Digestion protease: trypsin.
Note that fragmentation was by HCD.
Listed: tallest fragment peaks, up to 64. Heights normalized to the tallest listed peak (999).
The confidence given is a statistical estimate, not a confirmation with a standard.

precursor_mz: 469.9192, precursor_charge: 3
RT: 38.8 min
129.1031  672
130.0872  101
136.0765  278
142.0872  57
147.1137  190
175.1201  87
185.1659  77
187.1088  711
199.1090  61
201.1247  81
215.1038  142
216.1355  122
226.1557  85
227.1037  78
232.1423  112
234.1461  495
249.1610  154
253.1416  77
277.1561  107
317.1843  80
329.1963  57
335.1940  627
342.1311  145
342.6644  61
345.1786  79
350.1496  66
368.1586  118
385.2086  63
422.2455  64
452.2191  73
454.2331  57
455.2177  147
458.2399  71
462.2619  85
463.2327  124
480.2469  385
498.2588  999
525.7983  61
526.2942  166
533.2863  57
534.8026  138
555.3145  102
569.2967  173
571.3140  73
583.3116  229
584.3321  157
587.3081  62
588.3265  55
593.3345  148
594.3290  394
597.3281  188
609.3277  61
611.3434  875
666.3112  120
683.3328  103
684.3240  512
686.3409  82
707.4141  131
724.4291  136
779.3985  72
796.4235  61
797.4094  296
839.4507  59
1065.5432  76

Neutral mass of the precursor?
Neutral mass = 3 × (m/z − 1.00728) = 1406.736 Da.

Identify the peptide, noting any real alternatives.
DVKPEN[Deamidated]LLYTSK (99%)

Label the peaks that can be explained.
498.2588 y4, 611.3434 y5, 187.1088 a2, 129.1031 y1-18, 335.1940 y3, 684.3240 b6, 234.1461 y2, 480.2469 y4-18, 797.4094 b7, 136.0765 imm(Y), 147.1137 y1, 597.3281 y10(2+), 569.2967 b5, 249.1610 internal-LY-28, 593.3345 y5-18, 455.2177 internal-PEN[Deamidated]L, 342.1311 internal-PEN[Deamidated], 215.1038 b2, 724.4291 y6, 216.1355 y2-18, 666.3112 b6-18, 277.1561 internal-LY, 130.0872 y1-17, 226.1557 internal-KP, 317.1843 y3-18, 227.1037 internal-PE, 1065.5432 y9, 779.3985 b7-18, 422.2455 b4-18, 199.1090 internal-PE-28, 342.6644 b6(2+), 839.4507 y7, 588.3265 y10-18(2+)

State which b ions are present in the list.
b2, b5, b6 and b7.

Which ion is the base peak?
The peak at m/z 498.2588 is the ion y4, which here means the last 4 residues (YTSK), charge 1+.